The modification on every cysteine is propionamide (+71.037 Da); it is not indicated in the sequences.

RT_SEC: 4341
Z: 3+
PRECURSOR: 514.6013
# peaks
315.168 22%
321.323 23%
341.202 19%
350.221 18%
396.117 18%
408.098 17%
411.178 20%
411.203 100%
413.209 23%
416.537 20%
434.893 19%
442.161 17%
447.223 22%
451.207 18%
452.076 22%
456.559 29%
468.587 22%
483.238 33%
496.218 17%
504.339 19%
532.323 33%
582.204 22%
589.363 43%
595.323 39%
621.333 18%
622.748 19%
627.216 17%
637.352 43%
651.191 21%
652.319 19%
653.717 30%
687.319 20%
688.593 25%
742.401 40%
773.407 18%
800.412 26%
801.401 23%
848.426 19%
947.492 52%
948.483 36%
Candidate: IHVCLYFIAPTGH (leaning)
What each peak is: 350.221 -> b3, 411.203 -> y4, 451.207 -> int CLY, 595.323 -> y6, 637.352 -> b5, 742.401 -> y7, 800.412 -> b6, 947.492 -> b7

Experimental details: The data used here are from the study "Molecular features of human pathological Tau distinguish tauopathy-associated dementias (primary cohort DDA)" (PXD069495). The analysed material came from Homo sapiens. Sample details: material: cerebral cortex; clinical group: chronic traumatic encephalopathy; extract: sarkosyl-insoluble fraction. The peptides come from proteins digested with trypsin. Source instrument: timsTOF Pro.